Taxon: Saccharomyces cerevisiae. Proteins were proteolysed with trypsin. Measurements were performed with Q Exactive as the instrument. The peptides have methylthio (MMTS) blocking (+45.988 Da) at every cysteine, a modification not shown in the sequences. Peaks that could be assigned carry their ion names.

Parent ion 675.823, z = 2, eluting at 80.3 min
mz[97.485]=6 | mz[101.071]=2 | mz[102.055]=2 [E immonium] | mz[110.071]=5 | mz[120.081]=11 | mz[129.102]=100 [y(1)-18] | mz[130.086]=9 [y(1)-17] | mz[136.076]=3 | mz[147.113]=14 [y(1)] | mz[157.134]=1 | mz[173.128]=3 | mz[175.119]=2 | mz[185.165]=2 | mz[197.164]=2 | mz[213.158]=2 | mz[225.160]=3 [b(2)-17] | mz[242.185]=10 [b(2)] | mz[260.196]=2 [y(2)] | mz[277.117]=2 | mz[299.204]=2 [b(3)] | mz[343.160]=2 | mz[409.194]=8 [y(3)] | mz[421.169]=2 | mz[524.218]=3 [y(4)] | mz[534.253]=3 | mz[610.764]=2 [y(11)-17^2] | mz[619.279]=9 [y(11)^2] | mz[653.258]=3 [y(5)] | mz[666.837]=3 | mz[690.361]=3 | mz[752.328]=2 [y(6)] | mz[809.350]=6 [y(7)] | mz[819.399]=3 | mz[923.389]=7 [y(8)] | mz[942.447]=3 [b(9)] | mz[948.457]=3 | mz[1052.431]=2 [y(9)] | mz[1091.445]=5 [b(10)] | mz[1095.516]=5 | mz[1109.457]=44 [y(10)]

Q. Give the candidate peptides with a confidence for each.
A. LKGENGVEDCLK
Estimated confidence: high

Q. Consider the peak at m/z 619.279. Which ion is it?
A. mz=619.279; ion=y(11)^2; description=the last 11 residues (KGENGVEDCLK), charge 2+

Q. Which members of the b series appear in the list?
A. b2, b3, b9 and b10.

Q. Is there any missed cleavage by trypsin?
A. missed=1; after K2.

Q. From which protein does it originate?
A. Isoleucine--tRNA ligase, cytoplasmic (ILS1, P09436), residues 742 to 753.